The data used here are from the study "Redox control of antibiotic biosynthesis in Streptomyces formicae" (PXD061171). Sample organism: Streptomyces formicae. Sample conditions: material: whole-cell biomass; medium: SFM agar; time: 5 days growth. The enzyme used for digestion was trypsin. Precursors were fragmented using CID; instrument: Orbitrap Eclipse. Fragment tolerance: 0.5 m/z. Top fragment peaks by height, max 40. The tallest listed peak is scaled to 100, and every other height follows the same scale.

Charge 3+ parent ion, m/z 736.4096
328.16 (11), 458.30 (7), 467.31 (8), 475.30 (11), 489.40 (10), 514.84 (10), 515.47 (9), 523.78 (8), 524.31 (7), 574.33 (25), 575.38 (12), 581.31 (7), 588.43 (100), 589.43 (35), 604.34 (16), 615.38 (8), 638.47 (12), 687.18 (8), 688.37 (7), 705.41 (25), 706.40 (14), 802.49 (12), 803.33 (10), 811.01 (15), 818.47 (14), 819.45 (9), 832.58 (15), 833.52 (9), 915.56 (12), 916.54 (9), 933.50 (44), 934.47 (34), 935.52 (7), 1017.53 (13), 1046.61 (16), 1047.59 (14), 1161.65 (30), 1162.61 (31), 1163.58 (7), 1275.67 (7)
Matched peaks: 475.30: y3 +YHR; 604.34: y4 +E; 705.41: y5 +T; 818.47: y6 +L; 933.50: y7 +D; 1046.61: y8 +I; 523.78: y8++; 1161.65: y9 +D; 489.40: b2 +[TMTpro]-LA; 588.43: b3 +V; 832.58: b5 +PF; 802.49: b12++; 1017.53: b15++ +EYH; 458.30: y3-NH3; 915.56: b6-H2O or y7-H2O; 589.43: b3 M+1; 706.40: y5 M+1; 819.45: y6 M+1; 833.52: b5 M+1; 934.47: y7 M+1
Interpretation: [TMTpro]-LAVPFTIDIDLTEYHR
Confidence: 99%
Could also be: none found
Calculated mass: 2206.1959 Da; Precursor mass error: +5.0 ppm; Intensity explained: 66%; Bond coverage: 11 of 15; Protein match: Putative restriction endonuclease domain-containing protein (KY5_4144c, A0A291QC17)